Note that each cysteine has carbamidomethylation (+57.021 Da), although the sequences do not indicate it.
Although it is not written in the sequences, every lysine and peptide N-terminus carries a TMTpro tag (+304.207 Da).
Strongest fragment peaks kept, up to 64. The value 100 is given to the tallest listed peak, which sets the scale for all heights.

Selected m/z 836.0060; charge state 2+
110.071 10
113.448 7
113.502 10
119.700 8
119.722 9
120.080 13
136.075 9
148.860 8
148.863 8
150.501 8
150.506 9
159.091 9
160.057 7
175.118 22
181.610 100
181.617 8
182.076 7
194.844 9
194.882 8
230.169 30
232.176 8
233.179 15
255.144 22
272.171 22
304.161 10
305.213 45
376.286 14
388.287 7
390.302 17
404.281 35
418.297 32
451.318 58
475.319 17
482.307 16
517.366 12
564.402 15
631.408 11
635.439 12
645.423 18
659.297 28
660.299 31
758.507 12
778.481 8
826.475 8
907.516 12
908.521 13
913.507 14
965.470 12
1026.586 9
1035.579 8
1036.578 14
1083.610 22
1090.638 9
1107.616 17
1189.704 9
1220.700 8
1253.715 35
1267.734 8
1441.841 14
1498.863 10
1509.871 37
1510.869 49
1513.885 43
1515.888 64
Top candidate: LGLGISSGTVPIPR
Match confidence: almost certain
Modified residues: only the fixed ones
Precursor mass error: -4.6 ppm
Explained intensity: 28%
Backbone bonds with an ion: 10 of 13
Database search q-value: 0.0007
Taxon: Homo sapiens
Stretches of unproven order: S7-T9, P11-I12
Assigned peaks: 175.118: y1, 255.144: y2-17, 272.171: y2, 305.213: cleaved tag, 390.302: a1, 418.297: b1, 475.319: b2, 482.307: y4, 645.423: b4, 758.507: b5, 826.475: y8, 913.507: y9, 1026.586: y10, 1083.610: y11, 1090.638: b9, 1189.704: b10, 1253.715: y13
Likely interfering peptide: VLNFEQAIK [z=2] - 451.318: y1, 517.366: b2, 564.402: y2, 631.408: b3, 635.439: y3, 907.516: b5, 1035.579: b6

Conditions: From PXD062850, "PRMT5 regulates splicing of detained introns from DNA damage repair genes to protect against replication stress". The sample originates from Homo sapiens. Proteins were proteolysed with trypsin. Acquisition: HCD on Orbitrap Eclipse.